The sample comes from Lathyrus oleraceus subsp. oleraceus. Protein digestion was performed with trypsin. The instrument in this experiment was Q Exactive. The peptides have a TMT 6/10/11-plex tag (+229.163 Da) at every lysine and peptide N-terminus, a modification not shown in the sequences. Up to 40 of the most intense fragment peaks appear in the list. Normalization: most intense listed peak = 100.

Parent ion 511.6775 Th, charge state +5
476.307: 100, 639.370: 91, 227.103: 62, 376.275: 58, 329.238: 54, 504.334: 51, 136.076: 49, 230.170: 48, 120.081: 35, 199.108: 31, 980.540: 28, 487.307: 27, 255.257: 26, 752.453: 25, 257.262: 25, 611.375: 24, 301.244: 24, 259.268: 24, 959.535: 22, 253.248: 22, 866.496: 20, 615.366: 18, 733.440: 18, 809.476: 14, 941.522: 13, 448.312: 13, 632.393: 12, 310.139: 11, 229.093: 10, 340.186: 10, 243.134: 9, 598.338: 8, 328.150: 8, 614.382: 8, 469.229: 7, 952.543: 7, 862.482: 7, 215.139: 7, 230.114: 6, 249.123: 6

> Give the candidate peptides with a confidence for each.
VFYLGGNPEIEFPETQQK 99%

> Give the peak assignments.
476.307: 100 [b2], 639.370: 91 [b3], 227.103: 62 [internal PE], 376.275: 58 [y1], 329.238: 54 [b1], 504.334: 51 [y2], 136.076: 49 [imm. Y], 230.170: 48 [cleaved tag], 120.081: 35 [imm. F], 199.108: 31 [internal PE-CO], 980.540: 28 [b7], 487.307: 27 [y2-NH3], 255.257: 26 [none], 752.453: 25 [b4], 257.262: 25 [none], 611.375: 24 [a3], 301.244: 24 [a1], 259.268: 24 [none], 959.535: 22 [y6], 253.248: 22 [none], 866.496: 20 [b6], 615.366: 18 [y3-NH3], 733.440: 18 [y4], 809.476: 14 [b5], 941.522: 13 [y6-H2O], 448.312: 13 [a2], 632.393: 12 [y3], 310.139: 11 [internal PET-H2O], 229.093: 10 [internal GGN], 340.186: 10 [internal PEI], 243.134: 9 [internal EI], 598.338: 8 [none], 328.150: 8 [internal PET], 614.382: 8 [y3-H2O], 469.229: 7 [internal PEIE], 952.543: 7 [a7], 862.482: 7 [y5], 215.139: 7 [internal EI-CO], 230.114: 6 [internal TQ], 249.123: 6 [none]

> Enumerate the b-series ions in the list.
b1, b2, b3, b4, b5, b6 and b7.

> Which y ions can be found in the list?
y1, y2, y3, y4, y5 and y6.